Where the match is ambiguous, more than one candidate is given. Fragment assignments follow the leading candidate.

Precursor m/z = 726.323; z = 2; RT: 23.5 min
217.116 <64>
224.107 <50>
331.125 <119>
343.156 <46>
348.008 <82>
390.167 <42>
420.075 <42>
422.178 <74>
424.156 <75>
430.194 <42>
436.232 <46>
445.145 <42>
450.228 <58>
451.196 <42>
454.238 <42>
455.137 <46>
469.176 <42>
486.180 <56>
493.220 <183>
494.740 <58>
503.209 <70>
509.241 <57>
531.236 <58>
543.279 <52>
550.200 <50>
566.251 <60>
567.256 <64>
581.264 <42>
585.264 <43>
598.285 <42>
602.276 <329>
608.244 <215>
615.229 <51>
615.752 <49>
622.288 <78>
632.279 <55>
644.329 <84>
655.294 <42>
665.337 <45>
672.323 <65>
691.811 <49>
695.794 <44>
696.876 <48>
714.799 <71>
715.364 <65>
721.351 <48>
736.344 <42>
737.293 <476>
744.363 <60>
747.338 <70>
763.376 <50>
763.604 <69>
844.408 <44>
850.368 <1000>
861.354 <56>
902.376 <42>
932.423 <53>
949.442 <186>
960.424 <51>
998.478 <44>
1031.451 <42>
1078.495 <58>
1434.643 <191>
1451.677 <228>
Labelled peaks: [(422.178, "y3"), (493.220, "y4"), (608.244, "y5"), (737.293, "y6"), (850.368, "y7"), (949.442, "y8"), (1078.495, "y9"), (503.209, "b5"), (602.276, "b6"), (715.364, "b7"), (844.408, "b8"), (932.423, "y8-NH3"), (531.236, "y9-NH3(2+)"), (486.180, "b5-NH3"), (331.125, "int. SNE"), (430.194, "int. SNEV")]
Match: ATSNEVLEDAC[+57.0215]SR
How sure: secure, 99%
Theoretical neutral mass: 1450.6358 Da
Share of listed intensity explained: 51%
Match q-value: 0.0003
Protein: Aminotransferase (CCNA_01603, A0A0H3C8I0)
Residues: 379-391
Taxon: Caulobacter vibrioides

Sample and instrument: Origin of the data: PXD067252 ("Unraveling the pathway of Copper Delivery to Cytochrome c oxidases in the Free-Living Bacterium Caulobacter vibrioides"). This sample is of Caulobacter vibrioides NA1000 origin. The sample: strain: NA1000; material: whole cells. Digest: trypsin. Which instrument? timsTOF Pro.